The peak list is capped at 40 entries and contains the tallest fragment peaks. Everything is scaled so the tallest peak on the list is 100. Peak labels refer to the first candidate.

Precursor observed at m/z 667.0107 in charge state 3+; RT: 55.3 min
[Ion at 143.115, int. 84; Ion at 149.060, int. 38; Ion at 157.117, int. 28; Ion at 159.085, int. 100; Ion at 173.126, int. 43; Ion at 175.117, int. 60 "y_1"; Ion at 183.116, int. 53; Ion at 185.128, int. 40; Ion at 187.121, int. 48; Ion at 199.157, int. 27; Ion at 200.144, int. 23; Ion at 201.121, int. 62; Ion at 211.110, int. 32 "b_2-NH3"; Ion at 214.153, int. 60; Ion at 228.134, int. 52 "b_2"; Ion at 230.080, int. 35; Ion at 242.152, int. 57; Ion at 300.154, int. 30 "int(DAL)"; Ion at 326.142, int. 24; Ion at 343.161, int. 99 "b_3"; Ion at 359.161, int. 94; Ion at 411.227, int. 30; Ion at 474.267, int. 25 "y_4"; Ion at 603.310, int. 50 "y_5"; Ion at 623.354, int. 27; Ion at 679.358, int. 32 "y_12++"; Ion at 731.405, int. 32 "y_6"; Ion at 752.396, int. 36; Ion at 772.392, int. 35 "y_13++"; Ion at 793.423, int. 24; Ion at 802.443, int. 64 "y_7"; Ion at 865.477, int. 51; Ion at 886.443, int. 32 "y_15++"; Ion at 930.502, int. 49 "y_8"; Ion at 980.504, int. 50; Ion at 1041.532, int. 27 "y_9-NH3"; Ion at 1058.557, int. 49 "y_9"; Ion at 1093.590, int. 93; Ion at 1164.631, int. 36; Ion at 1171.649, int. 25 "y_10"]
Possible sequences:
1. LNDLE[Carbamidomethyl]DALQQAKEDLAR [85%]
2. something else [15%]
Modifications: carbamidomethylation on E5; Molecular formula: C83H139N25O32; Monoisotopic mass: 1998.0018 Da; Error: +4.2 ppm; Intensity explained: 37%; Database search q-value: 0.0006; Taxon: Homo sapiens

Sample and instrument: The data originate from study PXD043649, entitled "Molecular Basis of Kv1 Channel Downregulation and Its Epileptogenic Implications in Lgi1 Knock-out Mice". The sample was sourced from Mus musculus. Sample conditions: extract: anti-Kv1.2 immunoprecipitate (CHAPS-solubilised). The proteins were cleaved with trypsin. The instrument in this experiment was Q Exactive.